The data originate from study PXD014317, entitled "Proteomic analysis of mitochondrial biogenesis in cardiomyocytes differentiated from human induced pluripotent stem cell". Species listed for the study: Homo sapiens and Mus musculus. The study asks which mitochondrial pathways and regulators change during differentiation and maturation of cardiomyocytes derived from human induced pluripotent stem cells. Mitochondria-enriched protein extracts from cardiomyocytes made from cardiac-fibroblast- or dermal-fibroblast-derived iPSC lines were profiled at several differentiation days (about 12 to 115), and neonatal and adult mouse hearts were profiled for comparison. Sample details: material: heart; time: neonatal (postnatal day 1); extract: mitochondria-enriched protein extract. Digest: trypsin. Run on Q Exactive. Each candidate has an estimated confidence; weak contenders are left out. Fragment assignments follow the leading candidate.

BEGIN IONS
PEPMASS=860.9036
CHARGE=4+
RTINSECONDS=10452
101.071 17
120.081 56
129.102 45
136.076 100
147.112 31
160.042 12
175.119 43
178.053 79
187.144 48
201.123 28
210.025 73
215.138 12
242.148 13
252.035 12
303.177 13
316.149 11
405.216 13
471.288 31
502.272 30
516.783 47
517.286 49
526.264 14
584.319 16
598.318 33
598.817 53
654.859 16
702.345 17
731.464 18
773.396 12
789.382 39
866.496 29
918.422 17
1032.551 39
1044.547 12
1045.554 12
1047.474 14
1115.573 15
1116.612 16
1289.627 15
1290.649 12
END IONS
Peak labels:
136.076 imm Y
120.081 imm F
517.286 b9++ iso1
516.783 b9++
175.119 y1
789.382 y7
1032.551 b9
598.318 b10++
502.272 y4
101.071 imm Q
918.422 y8
702.345 y6
654.859 b11++
1047.474 y9
303.177 y2
Candidate peptides: {"AFIHHELLAYLYSSADQSSLM(ox)EESAEQAQR": 0.90}
Formula: C149H226N40O52S | Error: -4.0 ppm | Matched intensity: 46% | Cleavages seen: 10 of 29 | Species: Mus musculus | Order taken from the database: A1-A9, Y12-M21, A25-E26, Q27-A28